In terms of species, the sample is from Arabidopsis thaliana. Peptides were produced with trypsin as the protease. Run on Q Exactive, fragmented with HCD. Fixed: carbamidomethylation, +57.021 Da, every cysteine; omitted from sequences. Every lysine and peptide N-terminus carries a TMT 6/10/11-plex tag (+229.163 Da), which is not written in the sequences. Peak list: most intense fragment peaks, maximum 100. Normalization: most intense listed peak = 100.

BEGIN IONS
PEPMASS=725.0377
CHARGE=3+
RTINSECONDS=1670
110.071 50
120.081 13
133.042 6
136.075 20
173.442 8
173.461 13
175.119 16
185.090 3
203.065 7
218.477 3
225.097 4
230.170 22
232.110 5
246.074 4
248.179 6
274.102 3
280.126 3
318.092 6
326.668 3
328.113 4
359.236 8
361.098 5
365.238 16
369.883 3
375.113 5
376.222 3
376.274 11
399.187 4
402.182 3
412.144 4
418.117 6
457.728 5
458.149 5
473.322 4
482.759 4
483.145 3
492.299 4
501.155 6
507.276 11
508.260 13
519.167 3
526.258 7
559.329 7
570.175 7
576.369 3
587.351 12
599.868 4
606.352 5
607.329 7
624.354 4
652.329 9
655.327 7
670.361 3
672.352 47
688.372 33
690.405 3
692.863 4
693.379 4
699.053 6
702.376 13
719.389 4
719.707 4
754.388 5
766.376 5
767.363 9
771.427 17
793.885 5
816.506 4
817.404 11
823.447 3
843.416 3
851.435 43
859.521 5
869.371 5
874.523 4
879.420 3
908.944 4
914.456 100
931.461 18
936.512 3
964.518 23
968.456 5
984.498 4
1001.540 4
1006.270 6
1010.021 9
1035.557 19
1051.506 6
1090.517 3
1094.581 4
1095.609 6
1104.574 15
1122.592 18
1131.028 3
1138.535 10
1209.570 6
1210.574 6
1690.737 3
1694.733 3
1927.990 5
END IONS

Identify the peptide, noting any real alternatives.
SLEEYLASHPDDVEALR 99%

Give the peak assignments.
  175.12 y1
  359.24 y3
  587.35 y5
  702.38 y6
  817.40 y7
  914.46 y8
  457.73 y8 2+
  1051.51 y9
  526.26 y9 2+
  1138.54 y10
  1209.57 y11
  559.33 b3
  688.37 b4
  851.44 b5
  964.52 b6
  1035.56 b7
  1122.59 b8
  793.89 b12 2+
  843.42 b13 2+
  670.36 b4-H2O
  1104.57 b8-H2O
  225.10 internal SH
  328.11 internal PDD
  110.07 imm H
  136.08 imm Y
  230.17 cleaved tag
  1210.57 y11 iso1

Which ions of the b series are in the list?
b3, b4, b5, b6, b7, b8, b12 and b13.

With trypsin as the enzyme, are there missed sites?
There are none.

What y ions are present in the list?
y1, y3, y5, y6, y7, y8, y9, y10 and y11.

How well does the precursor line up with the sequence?
m/z (calc) = 725.0373; error = +0.5 ppm.